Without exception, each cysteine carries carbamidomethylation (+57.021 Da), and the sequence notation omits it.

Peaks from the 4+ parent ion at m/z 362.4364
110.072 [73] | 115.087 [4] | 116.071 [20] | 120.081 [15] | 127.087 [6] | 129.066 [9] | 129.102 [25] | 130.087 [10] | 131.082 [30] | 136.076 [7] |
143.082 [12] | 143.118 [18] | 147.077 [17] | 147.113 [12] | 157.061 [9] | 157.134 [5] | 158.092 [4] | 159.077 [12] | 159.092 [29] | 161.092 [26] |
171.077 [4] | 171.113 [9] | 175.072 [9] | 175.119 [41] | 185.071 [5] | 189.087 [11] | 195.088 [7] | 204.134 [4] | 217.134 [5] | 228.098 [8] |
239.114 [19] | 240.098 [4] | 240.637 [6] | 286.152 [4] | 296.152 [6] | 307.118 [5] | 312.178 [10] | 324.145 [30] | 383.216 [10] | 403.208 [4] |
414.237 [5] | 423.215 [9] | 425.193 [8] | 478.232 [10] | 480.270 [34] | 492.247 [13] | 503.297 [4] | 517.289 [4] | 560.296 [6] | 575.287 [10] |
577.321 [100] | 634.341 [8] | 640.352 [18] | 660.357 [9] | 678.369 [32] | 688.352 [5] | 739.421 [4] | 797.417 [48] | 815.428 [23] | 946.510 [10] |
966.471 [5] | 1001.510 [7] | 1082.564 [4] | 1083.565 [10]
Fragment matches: y1 +R at 175.119, y2 +H at 312.178, y3 +A at 383.216, y4 +P at 480.270, y4^2 at 240.637, y5 +P at 577.321, y6 +T at 678.369, y7 +H at 815.428, y8 +W at 1001.510, b2 +TS at 189.087, y1-NH3 at 158.092, y5-NH3 at 560.296, y6-H2O at 660.357, y7-H2O at 797.417, y8-H2O^2 at 492.247, y9-H2O at 1082.564, b2-H2O at 171.077, a2 at 161.092, internal SA-CO at 131.082, internal AV-CO at 143.118, internal SS-CO at 147.077, internal SS-H2O at 157.061, internal SA at 159.077, internal AV at 171.113, internal SS at 175.072, internal HT at 239.114, internal WH-CO at 296.152, internal WH at 324.145, internal PPAH at 403.208, internal VWH at 423.215, internal WHT at 425.193, H immonium at 110.072, W immonium at 159.092
First choice: TSSAVWHTPPAHR, 99%
Modified residues: none; Mass error: +0.1 ppm; Explained intensity: 72%; Bond coverage: 9 of 12; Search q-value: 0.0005; Precursor neutral mass: 1445.716 Da

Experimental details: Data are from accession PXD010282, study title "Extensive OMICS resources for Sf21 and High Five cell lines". Organisms in this study: Spodoptera frugiperda and Trichoplusia ni. Sample conditions: strain: Sf21; material: cells; extract: tryptic peptides, high pH reversed-phase prefractionated; method: MaxQuant Andromeda peak list, HCD FTMS. enzyme=trypsin. Fragments with a clear isotope pattern were recalculated as singly charged ions.